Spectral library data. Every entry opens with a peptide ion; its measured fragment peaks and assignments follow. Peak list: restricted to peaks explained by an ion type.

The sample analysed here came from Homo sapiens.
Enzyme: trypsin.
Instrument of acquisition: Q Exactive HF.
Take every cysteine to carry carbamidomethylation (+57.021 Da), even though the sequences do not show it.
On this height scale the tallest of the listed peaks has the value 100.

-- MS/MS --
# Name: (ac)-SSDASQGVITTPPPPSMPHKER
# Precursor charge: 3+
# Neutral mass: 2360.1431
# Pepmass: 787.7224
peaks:
130.050 / 5 = b1
175.119 / 25 = y1
185.092 / 5 = internal PS
186.087 / 6 = internal QG
203.067 / 9 = internal SD
274.104 / 5 = internal SDA
314.099 / 19 = b3-H2O
332.108 / 33 = b3
385.134 / 5 = b4-H2O
403.145 / 28 = b4
472.165 / 4 = b5-H2O
490.175 / 8 = b5
491.252 / 7 = y8++
539.775 / 59 = y9++
588.304 / 53 = y10++
636.828 / 100 = y11++
657.243 / 4 = b7-H2O
666.369 / 7 = y5
675.254 / 32 = b7
794.428 / 6 = y14++
981.493 / 9 = y8
1078.542 / 25 = y9
1175.605 / 28 = y10
1272.644 / 46 = y11
Assignment confidence: 0.99

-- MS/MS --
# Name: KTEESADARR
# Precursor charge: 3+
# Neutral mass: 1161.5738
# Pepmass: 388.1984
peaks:
101.108 / 2 = a1
102.056 / 5 = immonium E
112.087 / 5 = immonium R-NH3
129.113 / 2 = immonium R
159.076 / 2 = internal SA
175.119 / 33 = y1
187.072 / 2 = internal AD
193.120 / 2 = y3-NH3++
201.632 / 100 = y3++
203.102 / 18 = internal TE-CO
213.087 / 7 = internal TE-H2O
213.123 / 1 = b2-NH3
228.146 / 1 = internal AR
231.098 / 19 = internal TE
241.082 / 5 = internal EE-H2O
259.092 / 2 = internal EE
314.192 / 1 = y2-NH3
338.180 / 19 = y6++
385.229 / 5 = y3-NH3
393.695 / 6 = y7-H2O++
402.259 / 11 = y3
402.703 / 22 = y7++
458.217 / 8 = y8-H2O++
467.223 / 23 = y8++
500.257 / 7 = y4-NH3
508.742 / 8 = y9-H2O++
517.747 / 68 = y9++
571.293 / 5 = y5-NH3
658.323 / 8 = y6-NH3
761.329 / 2 = b7
787.374 / 8 = y7-NH3
Assignment confidence: 0.99

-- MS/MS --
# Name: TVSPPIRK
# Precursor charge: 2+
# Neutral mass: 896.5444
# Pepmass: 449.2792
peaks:
129.103 / 46 = y1-H2O
130.086 / 7 = y1-NH3
147.113 / 7 = y1
157.097 / 15 = internal SP-CO
173.129 / 100 = a2
185.092 / 5 = internal SP
201.124 / 30 = b2
288.154 / 4 = b3
305.706 / 20 = y5++
349.222 / 4 = y6++
513.349 / 29 = y4
610.402 / 38 = y5
697.437 / 56 = y6
Assignment confidence: 0.95